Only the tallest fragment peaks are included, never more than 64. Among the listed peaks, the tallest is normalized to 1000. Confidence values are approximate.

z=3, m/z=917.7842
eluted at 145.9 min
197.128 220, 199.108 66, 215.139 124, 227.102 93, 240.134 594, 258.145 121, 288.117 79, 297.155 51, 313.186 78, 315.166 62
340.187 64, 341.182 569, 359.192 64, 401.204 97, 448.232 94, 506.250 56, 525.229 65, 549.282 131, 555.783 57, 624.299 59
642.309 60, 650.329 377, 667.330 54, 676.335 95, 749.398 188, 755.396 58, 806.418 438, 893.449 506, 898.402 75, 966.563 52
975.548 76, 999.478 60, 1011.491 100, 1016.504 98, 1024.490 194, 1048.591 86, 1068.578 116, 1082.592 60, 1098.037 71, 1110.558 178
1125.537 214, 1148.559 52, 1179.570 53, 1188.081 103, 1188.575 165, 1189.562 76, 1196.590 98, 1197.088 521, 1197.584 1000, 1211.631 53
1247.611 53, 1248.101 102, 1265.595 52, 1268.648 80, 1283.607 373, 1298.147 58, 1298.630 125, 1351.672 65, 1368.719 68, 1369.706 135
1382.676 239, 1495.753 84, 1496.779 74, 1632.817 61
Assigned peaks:
199.108,int(TP)
240.134,b2-H2O
258.145,b2
341.182,b3-H2O
359.192,b3
401.204,int(TTPT)
448.232,y3
549.282,y4
642.309,y12²⁺
650.329,y5
676.335,b12-H2O²⁺
749.398,y6
806.418,y7
893.449,y8
1016.504,y19²⁺
1024.490,y9
1098.037,y20²⁺
1125.537,y10
1148.559,y21²⁺
1188.081,y22-H2O²⁺
1188.575,y22-NH3²⁺
1197.088,y22²⁺
1197.584,y22²⁺ M+1
1247.611,y23²⁺
1265.595,y12-H2O
1283.607,y12
1351.672,b12-H2O
1382.676,y13
1495.753,y14
1632.817,y15
Candidate: [Carbamyl]-LTTPTYGDLNHLVSATMSGVTTC[Carbamidomethyl]LR
Match probability: 0.90
Theoretical neutral mass: 2750.3368 Da; Bond coverage: 17 of 24; Neutral mass: 2750.331 Da; Stretches of unproven order: L1-T2, G7-N10, S14-A15, C23-R25

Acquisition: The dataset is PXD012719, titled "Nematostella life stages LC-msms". Sample: Nematostella vectensis. enzyme=trypsin. Spectra from Q Exactive, fragmentation method HCD.